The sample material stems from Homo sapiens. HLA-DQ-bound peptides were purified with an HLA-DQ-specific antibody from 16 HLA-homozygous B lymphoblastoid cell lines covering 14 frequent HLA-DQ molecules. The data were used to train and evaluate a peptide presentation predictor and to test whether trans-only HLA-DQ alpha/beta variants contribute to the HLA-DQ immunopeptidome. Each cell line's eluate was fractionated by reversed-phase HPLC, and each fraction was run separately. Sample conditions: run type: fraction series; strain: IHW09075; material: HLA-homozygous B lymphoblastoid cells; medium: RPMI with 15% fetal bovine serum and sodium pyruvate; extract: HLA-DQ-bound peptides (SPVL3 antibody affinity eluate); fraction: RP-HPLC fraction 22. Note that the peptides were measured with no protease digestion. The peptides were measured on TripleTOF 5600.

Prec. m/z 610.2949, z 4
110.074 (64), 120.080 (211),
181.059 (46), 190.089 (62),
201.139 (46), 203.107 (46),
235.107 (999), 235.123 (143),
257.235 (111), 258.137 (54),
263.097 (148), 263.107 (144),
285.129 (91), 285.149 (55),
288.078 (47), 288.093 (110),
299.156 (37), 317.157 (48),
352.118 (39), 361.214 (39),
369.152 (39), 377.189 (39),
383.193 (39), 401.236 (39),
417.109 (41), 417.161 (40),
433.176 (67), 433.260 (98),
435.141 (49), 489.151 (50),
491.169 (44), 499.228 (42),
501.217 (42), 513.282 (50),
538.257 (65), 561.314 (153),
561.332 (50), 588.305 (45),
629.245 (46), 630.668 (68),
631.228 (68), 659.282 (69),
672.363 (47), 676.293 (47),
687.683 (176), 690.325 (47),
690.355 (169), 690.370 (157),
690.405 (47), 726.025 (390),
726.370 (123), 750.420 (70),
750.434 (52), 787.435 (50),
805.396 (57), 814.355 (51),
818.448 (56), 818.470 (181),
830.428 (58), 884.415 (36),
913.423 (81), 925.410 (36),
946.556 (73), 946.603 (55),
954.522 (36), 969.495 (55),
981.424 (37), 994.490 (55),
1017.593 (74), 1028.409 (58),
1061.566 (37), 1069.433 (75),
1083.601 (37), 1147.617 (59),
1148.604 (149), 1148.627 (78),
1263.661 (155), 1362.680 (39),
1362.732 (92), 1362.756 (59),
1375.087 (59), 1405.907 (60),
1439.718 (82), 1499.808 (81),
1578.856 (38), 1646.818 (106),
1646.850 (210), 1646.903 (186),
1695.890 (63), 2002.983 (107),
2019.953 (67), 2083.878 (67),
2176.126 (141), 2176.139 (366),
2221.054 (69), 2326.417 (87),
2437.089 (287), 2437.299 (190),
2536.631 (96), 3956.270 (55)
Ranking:
  DFDGDEIFHVDMAKKETVWR, probability 99%
Chemical formula: C109H160N28O34S
Monoisotopic mass: 2437.1372 Da
Mass error: +5.4 ppm
Share of listed intensity explained: 39%
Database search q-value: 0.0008
Protein: HLA class II histocompatibility antigen, DR alpha chain (HLA-DRA, P01903)
Taxon: Homo sapiens
Measured neutral mass: 2437.150 Da
Residues whose order the peaks leave open: D1-F2, D5-I7, T17-V18, W19-R20
Peak identities:
mz,ion
361.214,y2
561.314,y4
690.355,y5
818.448,y6
946.556,y7
1017.593,y8
1148.627,y9
1263.661,y10
1362.732,y11
1499.808,y12
750.420,y12++
1646.850,y13
687.683,y17+++
2176.126,y18
726.025,y18+++
263.107,b2
435.141,b4
672.363,y5-H2O
981.424,b17-NH3++
235.107,a2
499.228,FHVD internal
110.074,imm(H)
120.080,imm(F)
726.370,y18+++ 13C